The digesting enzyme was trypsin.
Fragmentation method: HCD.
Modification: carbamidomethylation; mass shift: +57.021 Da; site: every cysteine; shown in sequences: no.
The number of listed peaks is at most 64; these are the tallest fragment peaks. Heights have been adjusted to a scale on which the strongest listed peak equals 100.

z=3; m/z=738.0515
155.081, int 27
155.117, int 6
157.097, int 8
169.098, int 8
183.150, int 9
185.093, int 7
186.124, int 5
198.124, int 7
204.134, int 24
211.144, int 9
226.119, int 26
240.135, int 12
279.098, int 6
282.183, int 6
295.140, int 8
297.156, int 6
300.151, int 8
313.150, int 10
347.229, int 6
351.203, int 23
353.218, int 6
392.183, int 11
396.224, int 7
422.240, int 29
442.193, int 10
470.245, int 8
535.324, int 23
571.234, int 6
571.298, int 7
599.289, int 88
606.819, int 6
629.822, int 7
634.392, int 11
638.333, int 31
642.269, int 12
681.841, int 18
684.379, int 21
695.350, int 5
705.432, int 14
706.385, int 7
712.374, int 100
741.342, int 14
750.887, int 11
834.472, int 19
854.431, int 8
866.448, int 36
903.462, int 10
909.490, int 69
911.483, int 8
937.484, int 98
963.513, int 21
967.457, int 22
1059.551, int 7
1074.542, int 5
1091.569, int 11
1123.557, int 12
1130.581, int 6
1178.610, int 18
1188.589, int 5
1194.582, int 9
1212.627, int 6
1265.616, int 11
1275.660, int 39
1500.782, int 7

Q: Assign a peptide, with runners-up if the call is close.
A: {"RQANELPGAPSQEEAVIAFGK": 0.99}

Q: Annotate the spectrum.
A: 204.134 is y2, 351.203 is y3, 422.240 is y4, 535.324 is y5, 634.392 is y6, 705.432 is y7, 353.218 is y7(2+), 834.472 is y8, 963.513 is y9, 1091.569 is y10, 1178.610 is y11, 1275.660 is y12, 638.333 is y12(2+), 1500.782 is y15, 750.887 is y15(2+), 470.245 is b4, 599.289 is b5, 300.151 is b5(2+), 712.374 is b6, 866.448 is b8, 937.484 is b9, 186.124 is y2-H2O, 1074.542 is y10-NH3, 629.822 is y12-NH3(2+), 695.350 is b6-NH3, 571.298 is a5, 684.379 is a6, 909.490 is a9, 155.081 is internal PG, 157.097 is internal PS-CO, 169.098 is internal AP, 183.150 is internal LP-CO, 185.093 is internal PS, 211.144 is internal LP, 226.119 is internal PGA, 295.140 is internal PSQ-H2O, 313.150 is internal PSQ, 442.193 is internal PSQE, 571.234 is internal PSQEE, 642.269 is internal PSQEEA

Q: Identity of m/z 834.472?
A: Identity of m/z 834.472: y8 - the last 8 residues (EAVIAFGK), charge 1+.

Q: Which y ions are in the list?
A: y2, y3, y4, y5, y6, y7, y8, y9, y10, y11, y12 and y15.

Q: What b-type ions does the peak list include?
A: b4, b5, b6, b8 and b9.

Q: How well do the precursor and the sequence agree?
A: m/z calculated: 738.0501. Resulting error: +1.9 ppm.